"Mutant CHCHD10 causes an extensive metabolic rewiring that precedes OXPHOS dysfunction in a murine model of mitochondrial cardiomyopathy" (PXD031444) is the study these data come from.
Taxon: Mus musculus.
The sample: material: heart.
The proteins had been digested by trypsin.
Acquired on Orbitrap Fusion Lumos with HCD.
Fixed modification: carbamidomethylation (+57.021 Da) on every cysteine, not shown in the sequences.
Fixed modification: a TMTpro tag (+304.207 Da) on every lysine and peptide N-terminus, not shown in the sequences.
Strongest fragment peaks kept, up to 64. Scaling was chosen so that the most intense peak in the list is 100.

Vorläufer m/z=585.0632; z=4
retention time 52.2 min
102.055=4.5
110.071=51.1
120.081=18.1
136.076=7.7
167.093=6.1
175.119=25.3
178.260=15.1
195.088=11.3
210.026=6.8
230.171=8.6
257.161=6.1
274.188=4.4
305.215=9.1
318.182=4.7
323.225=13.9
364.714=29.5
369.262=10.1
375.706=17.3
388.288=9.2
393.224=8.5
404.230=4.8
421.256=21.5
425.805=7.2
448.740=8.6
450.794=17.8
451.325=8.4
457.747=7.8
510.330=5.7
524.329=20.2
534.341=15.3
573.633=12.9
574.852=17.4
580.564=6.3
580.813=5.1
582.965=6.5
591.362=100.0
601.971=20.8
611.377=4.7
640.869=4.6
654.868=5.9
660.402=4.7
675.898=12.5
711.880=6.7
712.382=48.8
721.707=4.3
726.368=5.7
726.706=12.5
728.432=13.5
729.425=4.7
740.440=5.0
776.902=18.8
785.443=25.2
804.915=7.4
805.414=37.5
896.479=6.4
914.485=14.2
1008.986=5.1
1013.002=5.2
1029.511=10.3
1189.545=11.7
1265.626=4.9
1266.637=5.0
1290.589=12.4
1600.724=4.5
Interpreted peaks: 175.12 is y1, 274.19 is y2, 421.26 is y3, 534.34 is y4, 591.36 is y5, 364.71 is y6²⁺, 785.44 is y7, 393.22 is y7²⁺, 914.49 is y8, 457.75 is y8²⁺, 1029.51 is y9, 1189.55 is y10, 1290.59 is y11, 1600.72 is y13, 369.26 is b1²⁺, 450.79 is b2²⁺, 524.33 is b3²⁺, 574.85 is b4²⁺, 654.87 is b5²⁺, 712.38 is b6²⁺, 776.90 is b7²⁺, 805.41 is b8²⁺, 582.97 is b9³⁺, 601.97 is b10³⁺, 721.71 is b13³⁺, 257.16 is y2-NH3, 404.23 is y3-NH3, 896.48 is y8-H2O, 448.74 is y8-H2O²⁺, 580.56 is parent-H2O⁴⁺, 580.81 is parent-NH3⁴⁺, 167.09 is internal GH-CO, 195.09 is internal GH, 318.18 is internal GIF, 102.06 is imm. E, 110.07 is imm. H, 120.08 is imm. F, 136.08 is imm. Y, 305.22 is intact tag
Call: KYFTCDEGHGIFVR (secure)
Chemical formula: C94[13C]14H163N23[15N]4O28S
Precursor error: +0.2 ppm
Explained intensity: 76%
Bonds covered: 13 of 13
Protein: Dynactin subunit 1 (Dctn1, O08788)
Protein's organism: Mus musculus
Precursor neutral mass: 2336.224 Da
Order not shown by the fragments: none